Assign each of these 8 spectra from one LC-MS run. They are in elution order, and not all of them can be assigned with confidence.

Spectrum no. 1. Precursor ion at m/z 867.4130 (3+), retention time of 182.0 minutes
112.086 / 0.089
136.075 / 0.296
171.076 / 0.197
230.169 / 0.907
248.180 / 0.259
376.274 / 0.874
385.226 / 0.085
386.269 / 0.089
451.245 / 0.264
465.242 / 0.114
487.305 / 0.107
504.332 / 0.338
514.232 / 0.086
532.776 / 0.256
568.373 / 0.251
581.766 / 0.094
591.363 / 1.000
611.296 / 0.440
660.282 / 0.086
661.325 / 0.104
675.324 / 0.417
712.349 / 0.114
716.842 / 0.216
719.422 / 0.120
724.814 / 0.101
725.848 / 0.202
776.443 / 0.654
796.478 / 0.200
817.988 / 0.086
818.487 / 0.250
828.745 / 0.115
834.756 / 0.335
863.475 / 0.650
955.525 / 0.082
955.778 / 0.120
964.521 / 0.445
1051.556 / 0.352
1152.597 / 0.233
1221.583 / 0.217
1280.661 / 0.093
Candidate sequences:
1. [+229.1629]-RLS[+79.9663]SNC[+57.0215]YEQTSTSGQSQK[+229.1629] via the M+1 peak: 65%
2. [+229.1629]-RLSS[+79.9663]NC[+57.0215]YEQTSTSGQSQK[+229.1629] via the M+1 peak: 35%
Fragment matches (first sequence): y1 at 376.274; y2 at 504.332; y3 at 591.363; y4 at 719.422; y5 at 776.443; y6 at 863.475; y7 at 964.521; y8 at 1051.556; y9 at 1152.597; y10 at 1280.661; b1 at 386.269; b6^2 at 514.232; b8^2 at 660.282; y2-17 at 487.305; b3-98 at 568.373; b5-98^2 at 385.226; b6-98^2 at 465.242; b8-98 at 1221.583; b8-98^2 at 611.296; b9-98^2 at 675.324; b10-98^2 at 725.848; immonium R-17 at 112.086; immonium Y at 136.075; cleaved tag at 230.169

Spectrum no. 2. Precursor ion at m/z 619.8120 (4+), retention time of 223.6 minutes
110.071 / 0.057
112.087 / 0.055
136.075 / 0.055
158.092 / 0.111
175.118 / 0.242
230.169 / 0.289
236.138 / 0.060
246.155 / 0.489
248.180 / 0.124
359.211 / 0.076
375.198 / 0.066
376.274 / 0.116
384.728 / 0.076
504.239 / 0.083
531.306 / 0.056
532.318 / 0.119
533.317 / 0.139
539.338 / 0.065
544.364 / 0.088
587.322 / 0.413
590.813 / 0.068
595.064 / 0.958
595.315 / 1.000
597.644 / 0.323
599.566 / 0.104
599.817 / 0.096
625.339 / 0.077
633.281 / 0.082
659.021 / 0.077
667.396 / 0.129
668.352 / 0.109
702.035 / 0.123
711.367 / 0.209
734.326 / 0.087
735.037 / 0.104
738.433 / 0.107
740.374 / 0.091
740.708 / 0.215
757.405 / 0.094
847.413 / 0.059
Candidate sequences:
1. [+229.1629]-ELDMTK[+229.1629]S[+79.9663]RELTEEEAR via the M+1 peak: 60%
2. [+229.1629]-ELDMT[+79.9663]K[+229.1629]SRELTEEEAR via the M+1 peak: 40%
Fragment matches (first sequence): y1 at 175.118; y2 at 246.155; y3 at 375.198; y4 at 504.239; y5 at 633.281; y6 at 734.326; y7 at 847.413; b1 at 359.211; b3 at 587.322; y1-17 at 158.092; prec-98^4 at 595.064; immonium R-17 at 112.087; cleaved tag at 230.169; prec-98^4 13C at 595.315

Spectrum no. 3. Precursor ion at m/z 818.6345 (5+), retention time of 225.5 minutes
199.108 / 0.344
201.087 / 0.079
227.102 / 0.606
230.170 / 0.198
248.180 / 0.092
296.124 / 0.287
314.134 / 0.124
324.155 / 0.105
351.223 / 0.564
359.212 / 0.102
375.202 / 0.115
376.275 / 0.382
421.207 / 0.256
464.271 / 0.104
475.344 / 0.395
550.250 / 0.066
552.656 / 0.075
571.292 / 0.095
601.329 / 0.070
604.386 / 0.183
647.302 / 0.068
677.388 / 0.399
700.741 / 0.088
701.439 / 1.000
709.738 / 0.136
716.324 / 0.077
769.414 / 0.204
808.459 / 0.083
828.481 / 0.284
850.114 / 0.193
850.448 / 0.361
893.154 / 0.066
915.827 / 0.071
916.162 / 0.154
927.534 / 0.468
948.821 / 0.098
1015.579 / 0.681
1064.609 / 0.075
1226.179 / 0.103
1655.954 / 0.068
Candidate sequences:
1. [+229.1629]-EPDEGSK[+229.1629]PK[+229.1629]PPPT[+79.9663]PPPEPESVAEPEPEVK[+229.1629] via the M+2 peak: 85%
2. [+229.1629]-EPDEGSK[+229.1629]PK[+229.1629]PPPTPPPEPES[+79.9663]VAEPEPEVK[+229.1629] via the M+2 peak: 5%
PTMs: a TMT 6/10/11-plex tag on the N-terminus, a TMT 6/10/11-plex tag on K7, a TMT 6/10/11-plex tag on K9, phosphorylation on T13 and a TMT 6/10/11-plex tag on K29; Molecular formula: C169[13C]16H293N36[15N]4O60P
Fragment matches (first sequence): y1 at 376.275; y2 at 475.344; y3 at 604.386; y4 at 701.439; y4^2 at 351.223; y6 at 927.534; y6^2 at 464.271; b1 at 359.212; b3 at 571.292; b7^2 at 601.329; b9 at 1655.954; b9^2 at 828.481; b9^3 at 552.656; b17^3 at 850.114; b13-98^2 at 1015.579; PE-28 internal at 199.108; AE internal at 201.087; PE internal at 227.102; PES-18 internal at 296.124; PES internal at 314.134; PPE internal at 324.155; PPPE internal at 421.207; PPEPE internal at 550.250; PPPEPE internal at 647.302; cleaved tag at 230.170; b17^3 13C at 850.448

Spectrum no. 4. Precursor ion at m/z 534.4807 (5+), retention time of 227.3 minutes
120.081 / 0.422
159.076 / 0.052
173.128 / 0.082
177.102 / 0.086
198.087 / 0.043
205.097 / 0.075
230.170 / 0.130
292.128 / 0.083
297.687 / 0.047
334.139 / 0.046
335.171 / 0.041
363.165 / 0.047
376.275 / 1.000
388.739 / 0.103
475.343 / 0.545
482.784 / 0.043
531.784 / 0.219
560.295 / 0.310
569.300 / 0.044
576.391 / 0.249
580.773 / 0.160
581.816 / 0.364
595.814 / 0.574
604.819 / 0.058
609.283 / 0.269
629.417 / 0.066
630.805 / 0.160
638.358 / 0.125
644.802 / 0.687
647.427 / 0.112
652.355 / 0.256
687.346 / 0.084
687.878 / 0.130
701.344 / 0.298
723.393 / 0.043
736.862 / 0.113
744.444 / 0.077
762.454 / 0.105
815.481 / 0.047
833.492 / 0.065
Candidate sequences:
1. [+229.1629]-AHRIS[+79.9663]GGGDGALAASGFADATVK[+229.1629] via the M+1 peak: 99%
PTMs: a TMT 6/10/11-plex tag on the N-terminus, phosphorylation on S5 and a TMT 6/10/11-plex tag on K23; Molecular formula: C106[13C]8H186N31[15N]2O38P
Fragment matches: y1 at 376.275; y2 at 475.343; y3 at 576.391; y4 at 647.427; y5 at 762.454; y6 at 833.492; b3^2 at 297.687; b9^2 at 580.773; b10^2 at 609.283; b11^2 at 644.802; b12^2 at 701.344; b13^2 at 736.862; y4-18 at 629.417; y5-18 at 744.444; y6-18 at 815.481; b5-98^2 at 388.739; b9-98^2 at 531.784; b10-98^2 at 560.295; b11-98^2 at 595.814; b12-98^2 at 652.355; b13-98^2 at 687.878; b14-98^2 at 723.393; AS internal at 159.076; GF-28 internal at 177.102; GF internal at 205.097; SGF internal at 292.128; FAD internal at 334.139; ASGF internal at 363.165; immonium F at 120.081; cleaved tag at 230.170

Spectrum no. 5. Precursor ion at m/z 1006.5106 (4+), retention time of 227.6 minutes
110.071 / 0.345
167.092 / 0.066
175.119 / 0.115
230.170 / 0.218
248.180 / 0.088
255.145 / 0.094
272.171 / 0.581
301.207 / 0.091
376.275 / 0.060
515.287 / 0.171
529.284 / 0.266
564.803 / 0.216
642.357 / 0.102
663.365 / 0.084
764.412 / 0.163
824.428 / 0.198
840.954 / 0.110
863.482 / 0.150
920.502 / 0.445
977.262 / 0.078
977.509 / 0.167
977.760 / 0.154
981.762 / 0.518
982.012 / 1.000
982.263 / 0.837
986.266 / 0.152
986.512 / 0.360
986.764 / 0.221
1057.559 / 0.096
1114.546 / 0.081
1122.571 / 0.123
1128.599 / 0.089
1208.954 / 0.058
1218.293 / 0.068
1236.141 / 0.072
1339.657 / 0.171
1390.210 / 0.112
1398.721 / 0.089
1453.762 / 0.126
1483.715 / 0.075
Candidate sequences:
1. [+229.1629]-ATGGFTVGHAPLDARPPVRS[+79.9663]ELGSPGAGASGAEALGEPR via the M+1 peak: 45%
2. [+229.1629]-ATGGFTVGHAPLDARPPVRSELGS[+79.9663]PGAGASGAEALGEPR via the M+1 peak: 40%
Fragment matches (first sequence): y1 at 175.119; y2 at 272.171; y6 at 642.357; y12 at 1114.546; y15 at 1339.657; y17 at 1483.715; b1 at 301.207; b5 at 663.365; b6 at 764.412; b7 at 863.482; b8 at 920.502; b9 at 1057.559; b9^2 at 529.284; b10 at 1128.599; b10^2 at 564.803; b13 at 1453.762; b15^2 at 840.954; y2-17 at 255.145; y8-18 at 824.428; y24-98^2 at 1122.571; y26-98^2 at 1236.141; y29-98^2 at 1398.721; prec-98^4 at 981.762; immonium H at 110.071; cleaved tag at 230.170; prec-98^4 13C at 982.012; prec-98^4 13C2 at 982.263

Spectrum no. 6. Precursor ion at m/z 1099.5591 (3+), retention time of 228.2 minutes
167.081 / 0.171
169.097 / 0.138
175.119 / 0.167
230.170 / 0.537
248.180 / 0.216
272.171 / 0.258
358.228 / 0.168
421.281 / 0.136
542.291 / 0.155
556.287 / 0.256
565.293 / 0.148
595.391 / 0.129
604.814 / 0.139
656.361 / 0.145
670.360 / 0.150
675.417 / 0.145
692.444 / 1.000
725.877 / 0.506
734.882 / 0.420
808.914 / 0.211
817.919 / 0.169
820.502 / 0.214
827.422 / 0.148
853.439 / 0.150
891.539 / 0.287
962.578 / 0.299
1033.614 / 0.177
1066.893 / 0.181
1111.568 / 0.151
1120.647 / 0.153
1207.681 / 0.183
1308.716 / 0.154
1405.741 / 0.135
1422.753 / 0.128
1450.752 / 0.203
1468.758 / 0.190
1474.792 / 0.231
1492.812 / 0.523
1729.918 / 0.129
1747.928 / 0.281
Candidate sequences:
1. [+229.1629]-QGSRPGSTEPLEPS[+79.9663]APSTSSAAAQPPLLPR via the M+1 peak: 75%
2. [+229.1629]-QGS[+79.9663]RPGSTEPLEPSAPSTSSAAAQPPLLPR via the M+1 peak: 10%
3. [+229.1629]-QGSRPGS[+79.9663]TEPLEPSAPSTSSAAAQPPLLPR via the M+1 peak: 10%
4. [+229.1629]-QGSRPGST[+79.9663]EPLEPSAPSTSSAAAQPPLLPR via the M+1 peak: 5%
Fragment matches (first sequence): y1 at 175.119; y2 at 272.171; y5 at 595.391; y6 at 692.444; y7 at 820.502; y8 at 891.539; y9 at 962.578; y10 at 1033.614; y11 at 1120.647; y12 at 1207.681; y13 at 1308.716; y15 at 1492.812; b1 at 358.228; b9^2 at 565.293; b11^2 at 670.360; b12 at 1468.758; b12^2 at 734.882; y6-17 at 675.417; y15-18 at 1474.792; y18-98 at 1729.918; b9-18 at 1111.568; b9-18^2 at 556.287; b10-18^2 at 604.814; b12-18 at 1450.752; b12-18^2 at 725.877; b14-98^2 at 817.919; b15-98^2 at 853.439; AP internal at 169.097; PPLL internal at 421.281; cleaved tag at 230.170

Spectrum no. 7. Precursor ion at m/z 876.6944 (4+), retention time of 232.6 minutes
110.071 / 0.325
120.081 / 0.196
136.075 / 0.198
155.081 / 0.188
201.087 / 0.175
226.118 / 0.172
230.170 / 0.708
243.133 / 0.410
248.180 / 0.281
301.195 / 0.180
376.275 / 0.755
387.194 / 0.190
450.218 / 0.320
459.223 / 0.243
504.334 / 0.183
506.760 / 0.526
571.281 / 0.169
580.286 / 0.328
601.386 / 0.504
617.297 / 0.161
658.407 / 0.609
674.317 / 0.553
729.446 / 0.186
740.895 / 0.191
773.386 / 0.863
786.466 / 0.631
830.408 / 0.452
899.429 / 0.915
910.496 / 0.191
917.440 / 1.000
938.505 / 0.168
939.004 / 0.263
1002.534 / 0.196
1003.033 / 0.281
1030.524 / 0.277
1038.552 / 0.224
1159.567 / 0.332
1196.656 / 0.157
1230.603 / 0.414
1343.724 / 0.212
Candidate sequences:
1. [+229.1629]-EEEGVGSLEAVAGAGPLGAHFS[+79.9663]AGNVGAGPQK[+229.1629] via the M+2 peak: 99%
PTMs: a TMT 6/10/11-plex tag on the N-terminus, phosphorylation on S22 and a TMT 6/10/11-plex tag on K32; Molecular formula: C143[13C]8H240N39[15N]2O52P
Fragment matches: y1 at 376.275; y2 at 504.334; y3 at 601.386; y3^2 at 301.195; y4 at 658.407; y5 at 729.446; y6 at 786.466; b3 at 617.297; b4 at 674.317; b5 at 773.386; b6 at 830.408; b7 at 917.440; b8 at 1030.524; b9 at 1159.567; b10 at 1230.603; y11-98 at 1196.656; y12-98 at 1343.724; y13-98^2 at 740.895; y18-98^2 at 938.505; y20-98^2 at 1002.534; b7-18 at 899.429; GP internal at 155.081; EA internal at 201.087; PQ internal at 226.118; LE internal at 243.133; immonium H at 110.071; immonium F at 120.081; cleaved tag at 230.170; y18-98^2 13C at 939.004; y20-98^2 13C at 1003.033

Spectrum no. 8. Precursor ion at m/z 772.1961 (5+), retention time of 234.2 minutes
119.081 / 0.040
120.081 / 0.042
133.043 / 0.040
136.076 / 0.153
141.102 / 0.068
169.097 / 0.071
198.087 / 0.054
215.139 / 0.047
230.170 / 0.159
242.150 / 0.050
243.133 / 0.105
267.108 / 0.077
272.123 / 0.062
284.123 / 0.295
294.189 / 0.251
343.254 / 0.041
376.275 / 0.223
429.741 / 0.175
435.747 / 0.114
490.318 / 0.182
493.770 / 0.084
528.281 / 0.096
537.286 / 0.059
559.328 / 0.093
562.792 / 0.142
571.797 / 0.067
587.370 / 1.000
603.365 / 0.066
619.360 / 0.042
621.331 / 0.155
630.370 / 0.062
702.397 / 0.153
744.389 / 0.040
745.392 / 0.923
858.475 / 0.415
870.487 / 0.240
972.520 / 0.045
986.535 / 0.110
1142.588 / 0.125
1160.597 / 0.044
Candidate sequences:
1. [+229.1629]-ITDADIQSSVLEIM[+15.9949]GQNVSTTYITC[+57.0215]PADPNK[+229.1629] via the M+1 peak: 85%
2. none of these: 15%
PTMs: a TMT 6/10/11-plex tag on the N-terminus, oxidation on M14, carbamidomethylation on C25 and a TMT 6/10/11-plex tag on K31; Molecular formula: C159[13C]8H273N39[15N]2O58S2
Fragment matches: y1 at 376.275; y2 at 490.318; y3 at 587.370; y3^2 at 294.189; y4 at 702.397; y6 at 870.487; y6^2 at 435.747; b1 at 343.254; b3 at 559.328; b4 at 630.370; b5 at 745.392; b6 at 858.475; b7 at 986.535; b9 at 1160.597; b9-18 at 1142.588; PA-28 internal at 141.102; PA internal at 169.097; IT internal at 215.139; IQ internal at 242.150; LE internal at 243.133; PAD internal at 284.123; immonium C(cam) at 133.043; immonium Y at 136.076; cleaved tag at 230.170

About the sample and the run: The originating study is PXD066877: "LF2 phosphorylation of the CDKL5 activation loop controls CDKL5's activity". The sample material stems from Chlamydomonas reinhardtii. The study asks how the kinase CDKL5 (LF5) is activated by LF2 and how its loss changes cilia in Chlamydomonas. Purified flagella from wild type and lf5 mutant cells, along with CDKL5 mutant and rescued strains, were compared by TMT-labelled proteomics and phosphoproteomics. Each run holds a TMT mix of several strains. The sample: method: TMT 6-plex, Q Exactive Plus. Enzyme: trypsin. Note that fragmentation was by HCD.